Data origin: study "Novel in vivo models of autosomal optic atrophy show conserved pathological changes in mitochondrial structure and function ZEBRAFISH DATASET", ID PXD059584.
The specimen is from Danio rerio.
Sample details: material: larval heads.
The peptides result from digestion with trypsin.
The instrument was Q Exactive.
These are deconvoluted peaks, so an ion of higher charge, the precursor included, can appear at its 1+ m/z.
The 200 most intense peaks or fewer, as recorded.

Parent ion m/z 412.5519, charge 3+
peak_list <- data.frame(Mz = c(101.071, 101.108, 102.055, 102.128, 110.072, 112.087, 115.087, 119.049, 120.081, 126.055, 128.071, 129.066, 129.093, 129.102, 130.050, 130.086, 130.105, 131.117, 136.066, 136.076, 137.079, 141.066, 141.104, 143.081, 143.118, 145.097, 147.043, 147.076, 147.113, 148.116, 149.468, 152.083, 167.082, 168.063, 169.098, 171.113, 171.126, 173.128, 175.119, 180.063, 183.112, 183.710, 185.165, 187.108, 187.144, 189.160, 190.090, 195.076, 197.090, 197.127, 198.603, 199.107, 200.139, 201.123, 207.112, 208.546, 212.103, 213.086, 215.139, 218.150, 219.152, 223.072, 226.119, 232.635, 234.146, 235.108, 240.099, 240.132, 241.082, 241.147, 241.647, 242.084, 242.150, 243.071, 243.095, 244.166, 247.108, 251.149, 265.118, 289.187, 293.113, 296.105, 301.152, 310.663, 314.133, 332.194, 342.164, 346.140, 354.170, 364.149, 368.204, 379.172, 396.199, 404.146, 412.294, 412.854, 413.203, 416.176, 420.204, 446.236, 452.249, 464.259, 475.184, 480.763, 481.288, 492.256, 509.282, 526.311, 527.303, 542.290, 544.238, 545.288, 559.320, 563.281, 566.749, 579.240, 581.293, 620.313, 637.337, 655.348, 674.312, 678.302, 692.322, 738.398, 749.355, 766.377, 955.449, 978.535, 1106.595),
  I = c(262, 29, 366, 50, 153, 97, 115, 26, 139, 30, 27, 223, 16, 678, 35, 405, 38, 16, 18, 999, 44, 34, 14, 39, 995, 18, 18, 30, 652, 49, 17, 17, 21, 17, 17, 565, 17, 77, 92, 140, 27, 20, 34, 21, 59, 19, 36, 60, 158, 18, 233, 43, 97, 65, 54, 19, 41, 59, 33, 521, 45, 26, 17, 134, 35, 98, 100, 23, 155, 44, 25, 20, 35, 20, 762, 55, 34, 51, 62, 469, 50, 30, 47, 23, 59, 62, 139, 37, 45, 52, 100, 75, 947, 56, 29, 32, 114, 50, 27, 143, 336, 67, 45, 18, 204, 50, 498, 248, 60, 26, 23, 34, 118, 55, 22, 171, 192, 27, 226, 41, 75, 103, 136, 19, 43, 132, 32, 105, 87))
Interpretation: EQRLQEYAAK
ID confidence: very strong, 99%
Mods: none | Chemical formula: C53H86N16O18 | Monoisotopic mass: 1234.6306 Da | Error: +2.6 ppm | Bonds covered: 7 of 9 | From protein: Eukaryotic translation elongation factor 1 delta b (Guanine nucleotide exchange protein) isoform X1 (eef1db, A0A8M2B7W1) | Protein positions: 473-482 | Organism: Danio rerio | Measured neutral mass: 1234.634 Da | Order not shown by the fragments: R3-Q5
Peak assignments:
imm(Q)	101.071
imm(K)	101.108
a1	102.055
imm(R-17)	112.087
int(AA-28)	115.087
y1-18	129.102
y1-17	130.086
y1-18 M+1	130.105
imm(Y)	136.076
imm(Y) M+1	137.079
int(AA)	143.081
y3^2	145.097
y1	147.113
y1 M+1	148.116
b3-18^2	198.603
b3-18^2 M+1	199.107
y2-18	200.139
y2-17	201.123
int(YA-28)	207.112
y2	218.150
y2 M+1	219.152
int(YA)	235.108
b2-18	240.099
b2-17	241.082
b2-17 M+1	242.084
int(LQ)	242.150
int(EY-28)	265.118
y3	289.187
int(EY)	293.113
int(EYA-18)	346.140
int(EYA)	364.149
b3-18	396.199
y4	452.249
y8-18^2	480.763
b4-18	509.282
int(QRLQ)	526.311
y9-17^2	545.288
y5-18	563.281
y5	581.293
b5-18	637.337
b5	655.348
y6-17	692.322
b6-18	766.377
y8	978.535
y9	1106.595